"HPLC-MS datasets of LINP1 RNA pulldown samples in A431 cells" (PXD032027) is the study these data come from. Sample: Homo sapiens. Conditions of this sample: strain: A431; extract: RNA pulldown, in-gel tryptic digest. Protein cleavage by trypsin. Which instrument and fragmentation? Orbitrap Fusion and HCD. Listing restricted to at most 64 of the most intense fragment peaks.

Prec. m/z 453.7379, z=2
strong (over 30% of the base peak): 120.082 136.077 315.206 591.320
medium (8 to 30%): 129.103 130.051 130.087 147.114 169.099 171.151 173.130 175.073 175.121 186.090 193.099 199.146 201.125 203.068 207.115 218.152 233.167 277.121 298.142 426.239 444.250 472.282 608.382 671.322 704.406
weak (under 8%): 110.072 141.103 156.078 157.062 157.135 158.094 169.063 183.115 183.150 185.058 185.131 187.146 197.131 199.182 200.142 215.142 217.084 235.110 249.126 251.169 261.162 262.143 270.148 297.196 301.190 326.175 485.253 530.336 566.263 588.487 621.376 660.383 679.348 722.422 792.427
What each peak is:
  120.082 F immonium
  129.103 y1-H2O
  130.087 y1-NH3
  141.103 internal-PA-CO
  147.114 y1
  169.099 internal-PA
  175.073 a2
  185.058 b2-H2O
  200.142 y2-H2O
  201.125 y2-NH3
  203.068 b2
  218.152 y2
  233.167 internal-IF-CO
  249.126 internal-FE-CO
  261.162 internal-IF
  277.121 internal-FE
  297.196 y3-H2O
  298.142 b3-H2O
  315.206 y3
  426.239 y4-H2O
  444.250 y4
  591.320 y5
  704.406 y6
Peptide: DSIFEPAK
ID confidence: very high, 99%
Elemental formula: C41H63N9O14; Monoisotopic mass: 905.4494 Da; Mass error: +13.0 ppm; Share of listed intensity explained: 54%; Protein: Double-stranded RNA-specific adenosine deaminase (ADAR, P55265); Taxon: Homo sapiens; Precursor neutral mass: 905.461 Da; Order taken from the database: D1-S2